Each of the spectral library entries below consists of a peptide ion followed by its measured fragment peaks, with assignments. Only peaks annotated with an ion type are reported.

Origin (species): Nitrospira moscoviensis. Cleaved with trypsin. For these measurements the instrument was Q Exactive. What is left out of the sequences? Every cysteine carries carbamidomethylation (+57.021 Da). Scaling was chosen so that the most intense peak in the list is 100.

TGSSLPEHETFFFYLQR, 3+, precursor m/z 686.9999
m/z 159.076 intensiteit 100 b2
m/z 175.118 intensiteit 55 y1
m/z 228.098 intensiteit 13 b3-H2O
m/z 246.108 intensiteit 19 b3
m/z 286.149 intensiteit 29 y2-NH3
m/z 303.175 intensiteit 19 y2
m/z 315.128 intensiteit 25 b4-H2O
m/z 364.161 intensiteit 23 internal-PEH
m/z 399.232 intensiteit 14 y3-NH3
m/z 416.262 intensiteit 31 y3
m/z 493.205 intensiteit 16 internal-PEHE
m/z 579.323 intensiteit 64 y4
m/z 594.250 intensiteit 13 internal-PEHET
m/z 694.341 intensiteit 43 y10^2
m/z 726.392 intensiteit 76 y5
m/z 807.390 intensiteit 43 y12^2
m/z 873.457 intensiteit 66 y6
m/z 1020.524 intensiteit 50 y7
m/z 1121.569 intensiteit 82 y8
m/z 1250.612 intensiteit 67 y9
m/z 1387.664 intensiteit 23 y10
Match confidence: 99%

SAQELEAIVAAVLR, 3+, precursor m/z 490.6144
m/z 131.081 intensiteit 19 a2
m/z 143.081 intensiteit 8 internal-AA
m/z 143.118 intensiteit 11 internal-VA-CO
m/z 171.112 intensiteit 15 internal-VA
m/z 175.118 intensiteit 34 y1
m/z 242.148 intensiteit 14 internal-VAA
m/z 258.107 intensiteit 10 internal-QE
m/z 271.175 intensiteit 13 y2-NH3
m/z 288.202 intensiteit 11 y2
m/z 314.168 intensiteit 10 internal-LEA
m/z 387.270 intensiteit 20 y3
m/z 458.307 intensiteit 58 y4
m/z 529.343 intensiteit 100 y5
m/z 628.411 intensiteit 51 y6
m/z 729.337 intensiteit 17 b7
Match confidence: 99%

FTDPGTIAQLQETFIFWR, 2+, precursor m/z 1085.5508
m/z 155.081 intensiteit 19 internal-PG
m/z 159.091 intensiteit 10 imm W
m/z 175.118 intensiteit 49 y1
m/z 197.128 intensiteit 8 internal-TI-H2O
m/z 213.086 intensiteit 9 internal-DP
m/z 215.138 intensiteit 7 internal-TI
m/z 221.127 intensiteit 10 a2
m/z 231.112 intensiteit 16 b2-H2O
m/z 238.118 intensiteit 43 internal-PGT-H2O
m/z 249.122 intensiteit 8 b2
m/z 256.127 intensiteit 49 internal-PGT
m/z 270.107 intensiteit 7 internal-DPG
m/z 346.139 intensiteit 12 b3-H2O
m/z 361.196 intensiteit 20 y2
m/z 364.149 intensiteit 12 b3
m/z 369.210 intensiteit 19 internal-PGTI
m/z 371.156 intensiteit 11 internal-TDPG
m/z 440.250 intensiteit 13 internal-PGTIA
m/z 491.243 intensiteit 7 y3-NH3
m/z 508.264 intensiteit 43 y3
m/z 568.308 intensiteit 13 internal-PGTIAQ
m/z 601.259 intensiteit 8 b6-H2O
m/z 619.274 intensiteit 12 b6
m/z 621.350 intensiteit 12 y4
m/z 714.345 intensiteit 8 b7-H2O
m/z 732.355 intensiteit 13 b7
m/z 768.418 intensiteit 15 y5
m/z 803.395 intensiteit 6 b8
m/z 869.466 intensiteit 22 y6
m/z 894.970 intensiteit 7 y15-H2O^2
m/z 998.507 intensiteit 26 y7
m/z 1126.562 intensiteit 48 y8
m/z 1239.646 intensiteit 58 y9
m/z 1349.675 intensiteit 7 y10-H2O
m/z 1350.685 intensiteit 19 y10-NH3
m/z 1367.698 intensiteit 47 y10
m/z 1438.738 intensiteit 100 y11
m/z 1551.829 intensiteit 29 y12
m/z 1652.856 intensiteit 10 y13
m/z 1709.884 intensiteit 9 y14
m/z 1806.925 intensiteit 9 y15
m/z 1807.924 intensiteit 15 y15 isotope
Match confidence: 99%

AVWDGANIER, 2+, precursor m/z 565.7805
m/z 86.097 intensiteit 32 imm L/I
m/z 88.040 intensiteit 5 imm D
m/z 112.087 intensiteit 5 imm R-NH3
m/z 143.117 intensiteit 91 a2
m/z 159.091 intensiteit 100 imm W
m/z 171.112 intensiteit 22 b2
m/z 175.118 intensiteit 46 y1
m/z 302.114 intensiteit 10 internal-WD
m/z 304.160 intensiteit 7 y2
m/z 417.243 intensiteit 7 y3
m/z 472.213 intensiteit 12 b4
m/z 531.284 intensiteit 14 y4
m/z 602.320 intensiteit 15 y5
m/z 659.343 intensiteit 61 y6
m/z 757.352 intensiteit 6 y7-NH3
m/z 774.369 intensiteit 62 y7
m/z 960.446 intensiteit 32 y8
Match confidence: 99%